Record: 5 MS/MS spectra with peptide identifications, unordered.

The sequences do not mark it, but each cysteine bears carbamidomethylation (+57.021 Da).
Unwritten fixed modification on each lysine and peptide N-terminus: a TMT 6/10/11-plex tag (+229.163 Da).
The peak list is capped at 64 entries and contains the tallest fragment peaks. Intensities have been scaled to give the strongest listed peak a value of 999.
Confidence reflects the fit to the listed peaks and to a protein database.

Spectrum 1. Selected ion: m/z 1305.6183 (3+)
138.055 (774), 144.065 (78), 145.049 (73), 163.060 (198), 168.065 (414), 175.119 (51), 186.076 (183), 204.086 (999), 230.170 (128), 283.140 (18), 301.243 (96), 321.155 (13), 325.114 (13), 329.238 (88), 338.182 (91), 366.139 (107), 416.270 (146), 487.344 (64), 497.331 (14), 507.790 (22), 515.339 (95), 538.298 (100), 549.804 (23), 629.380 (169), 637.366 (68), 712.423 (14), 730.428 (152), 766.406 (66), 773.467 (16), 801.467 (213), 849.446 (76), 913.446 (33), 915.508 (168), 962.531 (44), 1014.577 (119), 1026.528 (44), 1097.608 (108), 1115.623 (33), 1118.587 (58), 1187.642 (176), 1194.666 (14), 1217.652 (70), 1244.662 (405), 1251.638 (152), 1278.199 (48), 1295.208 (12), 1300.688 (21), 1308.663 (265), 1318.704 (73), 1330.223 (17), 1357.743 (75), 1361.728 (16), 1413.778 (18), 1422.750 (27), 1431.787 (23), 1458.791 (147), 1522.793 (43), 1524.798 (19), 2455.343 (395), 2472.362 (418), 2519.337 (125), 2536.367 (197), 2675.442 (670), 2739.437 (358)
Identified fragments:
175.119,y1 +R
338.182,y2 +Y
538.298,y4 +TV
637.366,y5 +V
766.406,y6 +E
913.446,y7 +M(+15.99)
1026.528,y8 +L
1251.638,y10 +PQ
1308.663,y11 +G
1522.793,y13 +TL
329.238,b1 +V
416.270,b2 +S
515.339,b3 +V
629.380,b4 +N
730.428,b5 +T
801.467,b6 +A
915.508,b7 +N
1014.577,b8 +V
1115.623,b9 +T
321.155,y2-NH3
849.446,y7-CH4SO
962.531,y8-CH4SO
1187.642,y10-CH4SO
1244.662,y11-CH4SO
1357.743,y12-CH4SO
1458.791,y13-CH4SO
497.331,b3-H2O
712.423,b5-H2O
1097.608,b9-H2O
301.243,a1
487.344,a3
773.467,a6
138.055,HexNAc fragment
144.065,HexNAc fragment
168.065,HexNAc-2H2O
186.076,HexNAc-H2O
204.086,HexNAc
366.139,HexHexNAc
2536.367,Y0
2739.437,Y1
283.140,GPQ internal
230.170,intact tag
Candidates:
1) VSVNTAN(+1378.48)VTLGPQLM(+15.99)EVTVYR, probability 90%
Mods: an N-glycan of composition HexNAc2Hex6 on N7 and oxidation on M15

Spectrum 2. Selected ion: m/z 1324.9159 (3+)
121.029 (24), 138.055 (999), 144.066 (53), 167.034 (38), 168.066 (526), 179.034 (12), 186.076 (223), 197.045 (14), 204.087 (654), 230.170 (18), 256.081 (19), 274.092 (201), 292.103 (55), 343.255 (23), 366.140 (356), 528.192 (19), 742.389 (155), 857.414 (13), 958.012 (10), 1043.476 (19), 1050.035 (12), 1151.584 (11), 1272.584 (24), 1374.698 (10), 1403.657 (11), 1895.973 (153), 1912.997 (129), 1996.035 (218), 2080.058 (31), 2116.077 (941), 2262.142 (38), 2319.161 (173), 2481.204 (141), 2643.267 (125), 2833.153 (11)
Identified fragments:
742.389,y5
857.414,y6 +D
1043.476,y8 +GE
1272.584,y10 +TQ
343.255,b1 +L
138.055,HexNAc fragment
144.066,HexNAc fragment
168.066,HexNAc-2H2O
186.076,HexNAc-H2O
204.087,HexNAc
274.092,NeuAc-H2O
292.103,NeuAc
366.140,HexHexNAc
528.192,Hex2HexNAc
1912.997,Y0
2116.077,Y1
2262.142,Y1+Fuc
2319.161,Y2
2481.204,Y3
2643.267,Y4
230.170,intact tag
Candidates:
1) LAN(+2059.73)LTQGEDQYYLR, probability 90%
Mods: an N-glycan of composition HexNAc4Hex5Fuc1NeuAc1 on N3

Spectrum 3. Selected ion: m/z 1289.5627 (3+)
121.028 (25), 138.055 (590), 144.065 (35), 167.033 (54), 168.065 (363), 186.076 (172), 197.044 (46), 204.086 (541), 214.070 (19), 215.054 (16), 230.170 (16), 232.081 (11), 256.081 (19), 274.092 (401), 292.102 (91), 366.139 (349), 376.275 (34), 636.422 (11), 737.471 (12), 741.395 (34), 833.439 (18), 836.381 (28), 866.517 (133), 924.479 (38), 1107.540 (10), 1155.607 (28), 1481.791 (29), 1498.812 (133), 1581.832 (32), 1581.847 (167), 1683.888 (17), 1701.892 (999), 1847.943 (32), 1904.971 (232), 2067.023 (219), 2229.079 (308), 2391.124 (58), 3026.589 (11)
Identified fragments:
376.275,y1 +K
636.422,y3 +FL
737.471,y4 +T
866.517,y5 +E
1155.607,y8 +SSD
138.055,HexNAc fragment
144.065,HexNAc fragment
168.065,HexNAc-2H2O
186.076,HexNAc-H2O
204.086,HexNAc
274.092,NeuAc-H2O
292.102,NeuAc
366.139,HexHexNAc
924.479,Y1+Fuc++
1498.812,Y0
1701.892,Y1
1847.943,Y1+Fuc
1904.971,Y2
2067.023,Y3
2229.079,Y4
2391.124,Y5
230.170,intact tag
Candidates:
1) NSSDETFLK, glycosylated (about 2368 Da of glycan, composition uncertain), probability 90%

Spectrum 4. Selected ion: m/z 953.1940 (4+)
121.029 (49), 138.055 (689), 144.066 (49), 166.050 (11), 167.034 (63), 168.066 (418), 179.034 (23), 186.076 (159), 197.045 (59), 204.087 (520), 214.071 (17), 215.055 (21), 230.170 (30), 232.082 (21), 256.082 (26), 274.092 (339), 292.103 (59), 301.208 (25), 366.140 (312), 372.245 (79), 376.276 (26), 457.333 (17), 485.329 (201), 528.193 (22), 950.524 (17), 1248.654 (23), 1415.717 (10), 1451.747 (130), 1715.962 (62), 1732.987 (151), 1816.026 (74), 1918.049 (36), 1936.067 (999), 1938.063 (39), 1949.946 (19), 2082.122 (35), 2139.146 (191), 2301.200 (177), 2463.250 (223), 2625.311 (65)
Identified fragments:
376.276,y1 +K
1248.654,y10
301.208,b1 +A
372.245,b2 +A
485.329,b3 +I
457.333,a3
138.055,HexNAc fragment
144.066,HexNAc fragment
168.066,HexNAc-2H2O
186.076,HexNAc-H2O
204.087,HexNAc
366.140,HexHexNAc
528.193,Hex2HexNAc
1732.987,Y0
1936.067,Y1
2082.122,Y1+Fuc
2139.146,Y2
2301.200,Y3
2463.250,Y4
2625.311,Y5
230.170,intact tag
Candidates:
1) AAIPSALDTNSSK carrying about 2077 Da of N-glycan of unsettled composition, probability 90%

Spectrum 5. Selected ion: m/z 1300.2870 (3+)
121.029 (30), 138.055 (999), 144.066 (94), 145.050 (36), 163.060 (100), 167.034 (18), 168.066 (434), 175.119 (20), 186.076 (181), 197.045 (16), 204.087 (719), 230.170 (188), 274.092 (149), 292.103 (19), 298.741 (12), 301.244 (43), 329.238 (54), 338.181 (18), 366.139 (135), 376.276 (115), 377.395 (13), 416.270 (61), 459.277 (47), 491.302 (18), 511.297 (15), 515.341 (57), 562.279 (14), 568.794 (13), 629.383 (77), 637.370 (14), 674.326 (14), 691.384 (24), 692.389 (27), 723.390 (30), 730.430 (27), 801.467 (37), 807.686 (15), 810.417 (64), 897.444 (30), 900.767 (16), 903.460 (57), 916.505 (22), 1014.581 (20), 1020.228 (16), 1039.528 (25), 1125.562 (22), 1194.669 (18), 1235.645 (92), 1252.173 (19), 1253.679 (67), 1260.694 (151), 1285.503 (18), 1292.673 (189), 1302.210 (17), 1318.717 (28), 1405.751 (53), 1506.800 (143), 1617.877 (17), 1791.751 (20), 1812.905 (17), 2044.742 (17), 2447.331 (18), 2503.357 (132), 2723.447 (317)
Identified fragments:
175.119,y1 +R
338.181,y2 +Y
637.370,y5 +VTV
897.444,y7 +ME
1235.645,y10 +PQL
1292.673,y11 +G
1405.751,y12 +L
1506.800,y13 +T
329.238,b1 +V
416.270,b2 +S
515.341,b3 +V
629.383,b4 +N
730.430,b5 +T
801.467,b6 +A
1014.581,b8 +NV
301.244,a1
138.055,HexNAc fragment
144.066,HexNAc fragment
168.066,HexNAc-2H2O
186.076,HexNAc-H2O
204.087,HexNAc
366.139,HexHexNAc
1260.694,Y0++
2723.447,Y1
230.170,intact tag
Candidates:
1) VSVNTANVTLGPQLMEVTVYR with an N-glycan of about 1378 Da, composition not settled, probability 90%

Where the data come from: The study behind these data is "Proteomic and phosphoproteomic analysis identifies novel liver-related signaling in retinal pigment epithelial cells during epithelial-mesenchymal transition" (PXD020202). Organism: Homo sapiens. The proteins had been digested by trypsin. Recorded on Q Exactive. The software merged each recognised isotope cluster into one peak at charge 1.